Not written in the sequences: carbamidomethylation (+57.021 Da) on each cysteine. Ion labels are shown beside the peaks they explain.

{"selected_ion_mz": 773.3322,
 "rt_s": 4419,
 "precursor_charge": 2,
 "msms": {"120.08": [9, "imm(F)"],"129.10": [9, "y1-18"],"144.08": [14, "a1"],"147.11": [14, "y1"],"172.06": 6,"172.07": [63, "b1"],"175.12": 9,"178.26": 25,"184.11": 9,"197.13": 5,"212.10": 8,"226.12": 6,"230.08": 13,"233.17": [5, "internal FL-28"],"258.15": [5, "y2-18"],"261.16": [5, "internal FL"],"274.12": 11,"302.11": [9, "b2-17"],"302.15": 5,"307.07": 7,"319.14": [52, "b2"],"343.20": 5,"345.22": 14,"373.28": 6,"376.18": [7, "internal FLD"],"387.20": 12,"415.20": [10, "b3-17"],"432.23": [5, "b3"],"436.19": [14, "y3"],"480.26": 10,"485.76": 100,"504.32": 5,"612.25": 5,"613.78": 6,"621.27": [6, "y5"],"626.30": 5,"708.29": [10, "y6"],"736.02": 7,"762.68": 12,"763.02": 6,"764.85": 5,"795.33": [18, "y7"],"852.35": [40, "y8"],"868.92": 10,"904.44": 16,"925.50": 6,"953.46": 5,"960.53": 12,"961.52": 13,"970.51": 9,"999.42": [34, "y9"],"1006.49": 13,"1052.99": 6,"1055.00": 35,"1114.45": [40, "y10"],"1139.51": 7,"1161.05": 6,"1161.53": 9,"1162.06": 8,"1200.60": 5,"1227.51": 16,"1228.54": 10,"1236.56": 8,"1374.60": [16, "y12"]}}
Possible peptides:
* [Carbamyl]-QFLDFGSSNACEK (90%)
Mods: carbamylation on the N-terminus; Elemental formula: C65H96N18O24S; Error: -4.3 ppm; Bonds covered: 10 of 12; Observed mass: 1544.650 Da

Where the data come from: The sample was sourced from Mus musculus. The sample: material: kidney; time: adult; extract: 80S ribosome (monosome) proteins. Cleaved with trypsin. Fragmentation was carried out by HCD, with Orbitrap Fusion Lumos as the instrument.